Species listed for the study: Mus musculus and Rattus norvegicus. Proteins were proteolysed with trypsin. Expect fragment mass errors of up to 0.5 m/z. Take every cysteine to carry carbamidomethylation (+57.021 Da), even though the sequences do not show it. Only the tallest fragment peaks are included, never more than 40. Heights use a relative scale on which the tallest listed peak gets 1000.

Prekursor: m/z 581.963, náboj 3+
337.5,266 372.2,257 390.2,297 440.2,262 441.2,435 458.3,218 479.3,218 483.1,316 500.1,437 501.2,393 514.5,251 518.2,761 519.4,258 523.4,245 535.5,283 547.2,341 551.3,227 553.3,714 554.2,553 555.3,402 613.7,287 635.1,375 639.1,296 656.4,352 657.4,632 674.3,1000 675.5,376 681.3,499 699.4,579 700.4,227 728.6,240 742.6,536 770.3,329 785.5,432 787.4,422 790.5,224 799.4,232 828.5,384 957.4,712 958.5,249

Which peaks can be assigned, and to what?
390.2 is y3, 518.2 is y4, 674.3 is y5, 787.4 is y6, 523.4 is y8²⁺, 458.3 is b4, 699.4 is b6, 828.5 is b7, 957.4 is b8, 479.3 is b8²⁺, 613.7 is b10²⁺, 742.6 is b12²⁺, 372.2 is y3-H2O, 514.5 is y8-H2O²⁺, 440.2 is b4-H2O, 441.2 is b4-NH3, 553.3 is b5-H2O, 681.3 is b6-H2O, 790.5 is b13-H2O²⁺, 799.4 is b13²⁺ or y13-H2O²⁺, 519.4 is y4 M+1, 675.5 is y5 M+1, 958.5 is b8 M+1

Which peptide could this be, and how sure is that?
QTDLLQEELK[+27.9949]QENK
Confidence: 90%

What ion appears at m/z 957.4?
The peak at m/z 957.4 is the ion b8, which here means the first 8 residues (QTDLLQEE), charge 1+.

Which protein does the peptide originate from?
LHFPL tetraspan subfamily member 4 protein (Lhfpl4, Q5U4E0, Mus musculus), residues 201 to 214.